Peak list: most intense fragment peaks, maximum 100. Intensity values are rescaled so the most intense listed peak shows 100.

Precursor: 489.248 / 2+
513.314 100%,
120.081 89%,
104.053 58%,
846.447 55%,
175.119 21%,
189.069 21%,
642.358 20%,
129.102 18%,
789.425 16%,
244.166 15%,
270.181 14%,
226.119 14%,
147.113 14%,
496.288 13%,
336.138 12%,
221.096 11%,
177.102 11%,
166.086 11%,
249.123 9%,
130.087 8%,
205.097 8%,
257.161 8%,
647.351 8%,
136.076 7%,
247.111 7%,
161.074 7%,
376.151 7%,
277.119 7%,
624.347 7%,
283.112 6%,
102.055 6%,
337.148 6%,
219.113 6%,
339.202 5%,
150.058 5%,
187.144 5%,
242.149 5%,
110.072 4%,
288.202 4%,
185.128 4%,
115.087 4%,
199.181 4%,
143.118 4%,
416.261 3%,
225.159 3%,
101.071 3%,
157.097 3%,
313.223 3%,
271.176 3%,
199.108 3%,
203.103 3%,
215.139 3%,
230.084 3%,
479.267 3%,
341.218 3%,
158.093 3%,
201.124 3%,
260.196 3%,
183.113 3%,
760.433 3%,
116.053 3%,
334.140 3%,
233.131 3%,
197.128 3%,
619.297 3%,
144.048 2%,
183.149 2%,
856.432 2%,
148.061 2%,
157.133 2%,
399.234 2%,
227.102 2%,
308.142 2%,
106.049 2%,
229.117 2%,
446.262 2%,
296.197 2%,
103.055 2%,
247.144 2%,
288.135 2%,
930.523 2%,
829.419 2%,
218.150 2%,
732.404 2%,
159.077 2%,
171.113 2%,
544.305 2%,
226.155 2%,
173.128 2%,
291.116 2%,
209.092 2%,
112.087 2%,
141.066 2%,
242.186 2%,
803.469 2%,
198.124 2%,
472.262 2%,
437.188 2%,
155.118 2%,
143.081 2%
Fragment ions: 175.119 is y(1) +R | 288.202 is y(2) +L | 416.261 is y(3) +Q | 513.314 is y(4) +P | 257.161 is y(4)^2 | 642.358 is y(5) +E | 846.447 is y(7) +FG | 336.138 is b(3) +MFG | 158.093 is y(1)-NH3 | 271.176 is y(2)-NH3 | 399.234 is y(3)-NH3 | 496.288 is y(4)-NH3 | 624.347 is y(5)-H2O | 829.419 is y(7)-NH3 | 308.142 is a(3) | 177.102 is int FG-CO | 198.124 is int PQ-CO | 199.108 is int EP-CO | 205.097 is int FG | 209.092 is int EP-H2O | 226.119 is int PQ | 227.102 is int EP | 242.149 is int QL | 334.140 is int FGE | 339.202 is int PQL | 101.071 is Q immonium | 102.055 is E immonium | 104.053 is M immonium | 112.087 is R-NH3 immonium | 120.081 is F immonium
Matches: {"MFGEPQLR": 0.55, "MGFPEQLR": 0.10, "MFGPEQLR": 0.05}
Measured neutral mass: 976.481 Da

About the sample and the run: Organism of origin: Drosophila melanogaster. Digestion was done with trypsin. Instrument = Q Exactive; fragmentation = HCD.